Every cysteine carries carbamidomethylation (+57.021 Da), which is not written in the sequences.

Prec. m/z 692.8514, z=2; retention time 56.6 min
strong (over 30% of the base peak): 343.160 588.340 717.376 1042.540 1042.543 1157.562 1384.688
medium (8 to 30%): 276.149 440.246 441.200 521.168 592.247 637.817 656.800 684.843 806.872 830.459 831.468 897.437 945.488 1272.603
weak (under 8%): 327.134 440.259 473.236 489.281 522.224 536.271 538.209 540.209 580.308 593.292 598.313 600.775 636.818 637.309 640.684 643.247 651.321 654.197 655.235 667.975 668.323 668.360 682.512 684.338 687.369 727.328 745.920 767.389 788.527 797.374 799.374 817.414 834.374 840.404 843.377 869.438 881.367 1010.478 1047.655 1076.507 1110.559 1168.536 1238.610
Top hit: INDPDIEVNVEK
ID confidence: firm, 99%
Other candidates: none
Modified residues: none | Elemental formula: C59H97N15O23 | Calculated mass: 1383.6882 Da | Precursor mass error: +0.1 ppm | Matched intensity: 55% | Protein's organism: Flavobacterium johnsoniae | Cleavage: one end was not made by the enzyme | Order taken from the database: I1-N2, V8-N9, V10-K12
What each peak is: 343.16 -> b3, 441.20 -> internal-DPDI, 538.21 -> b5-NH3, 588.34 -> y5, 668.32 -> b6, 684.34 -> precursor-NH3²⁺, 717.38 -> y6, 797.37 -> b7, 830.46 -> y7, 831.47 -> y7 iso1, 945.49 -> y8, 1010.48 -> b9, 1042.54 -> y9, 1157.56 -> y10, 1384.69 -> precursor

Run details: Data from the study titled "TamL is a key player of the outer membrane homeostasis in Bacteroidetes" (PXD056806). Species of origin: Flavobacterium johnsoniae. Conditions of this sample: medium: CYE medium. Digestion protease: trypsin. These spectra were measured on timsTOF Pro.